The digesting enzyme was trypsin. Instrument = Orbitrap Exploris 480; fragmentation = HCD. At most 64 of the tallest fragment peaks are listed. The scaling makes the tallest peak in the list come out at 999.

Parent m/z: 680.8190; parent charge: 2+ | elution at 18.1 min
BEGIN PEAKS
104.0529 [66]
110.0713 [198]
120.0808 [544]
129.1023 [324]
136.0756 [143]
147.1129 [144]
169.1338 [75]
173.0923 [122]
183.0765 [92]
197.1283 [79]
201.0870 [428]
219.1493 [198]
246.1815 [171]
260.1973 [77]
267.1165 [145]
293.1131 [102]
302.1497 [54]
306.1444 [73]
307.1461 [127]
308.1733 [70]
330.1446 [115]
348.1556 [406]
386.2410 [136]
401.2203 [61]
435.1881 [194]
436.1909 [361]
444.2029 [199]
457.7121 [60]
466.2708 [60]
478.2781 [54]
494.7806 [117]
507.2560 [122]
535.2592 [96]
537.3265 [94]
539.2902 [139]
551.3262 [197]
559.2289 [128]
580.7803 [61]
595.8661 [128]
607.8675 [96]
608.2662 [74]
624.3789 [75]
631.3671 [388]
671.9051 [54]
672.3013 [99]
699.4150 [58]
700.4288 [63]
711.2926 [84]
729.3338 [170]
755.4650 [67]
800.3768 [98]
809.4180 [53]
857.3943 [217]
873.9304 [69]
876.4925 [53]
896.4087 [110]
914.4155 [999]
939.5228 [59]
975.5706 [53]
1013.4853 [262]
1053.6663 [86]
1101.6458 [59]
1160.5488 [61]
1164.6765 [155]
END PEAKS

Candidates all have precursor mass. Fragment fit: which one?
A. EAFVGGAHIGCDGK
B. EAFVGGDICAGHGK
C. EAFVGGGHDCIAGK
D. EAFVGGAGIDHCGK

(D)
Looking at matched b and y ions, we get 11 for A, 10 for B, 10 for C and 14 for D.

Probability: 0.99
Ions assigned: 110.0713 is imm. H, 120.0808 is imm. F, 129.1023 is y1-18, 147.1129 is y1, 173.0923 is a2, 183.0765 is b2-18, 201.0870 is b2, 307.1461 is y3, 330.1446 is b3-18, 348.1556 is b3, 444.2029 is y4, 457.7121 is y10(2+), 559.2289 is y5, 580.7803 is y12(2+), 729.3338 is y7, 800.3768 is y8, 857.3943 is y9, 896.4087 is y10-18, 914.4155 is y10, 1013.4853 is y11, 1160.5488 is y12